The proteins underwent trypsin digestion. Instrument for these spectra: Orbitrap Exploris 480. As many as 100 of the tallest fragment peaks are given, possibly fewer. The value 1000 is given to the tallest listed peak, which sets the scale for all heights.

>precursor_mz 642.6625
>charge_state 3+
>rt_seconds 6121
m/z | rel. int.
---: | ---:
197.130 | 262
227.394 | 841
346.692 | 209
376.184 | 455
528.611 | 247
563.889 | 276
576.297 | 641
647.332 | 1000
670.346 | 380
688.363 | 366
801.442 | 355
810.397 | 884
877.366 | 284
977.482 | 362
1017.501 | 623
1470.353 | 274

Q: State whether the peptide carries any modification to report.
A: No modification to report.

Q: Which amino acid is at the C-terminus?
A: Lysine, symbol K.

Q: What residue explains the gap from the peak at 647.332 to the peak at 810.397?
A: The spacing comes out at 163.065. That corresponds to tyrosine (Y), residue mass 163.063.

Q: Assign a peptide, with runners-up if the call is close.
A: KEISETLTDVYASLNDK
Confidence in the match: 0.99
Could also be: none found

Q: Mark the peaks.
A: [(647.332, "y6"), (810.397, "y7"), (576.297, "y5"), (1017.501, "b9"), (376.184, "y3"), (670.346, "y12++"), (688.363, "b6"), (801.442, "b7")]

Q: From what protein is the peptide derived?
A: UPF0297 protein SPD_0180 (SPD_0180, Q04MP9), residues 18 to 34.

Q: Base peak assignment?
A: m/z: 647.332 | Ion: y6 | Description: the last 6 residues (ASLNDK), charge 1+

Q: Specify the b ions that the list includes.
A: b6, b7 and b9.

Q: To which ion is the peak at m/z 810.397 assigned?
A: What appears at m/z 810.397 is y7, namely the last 7 residues (YASLNDK), charge 1+.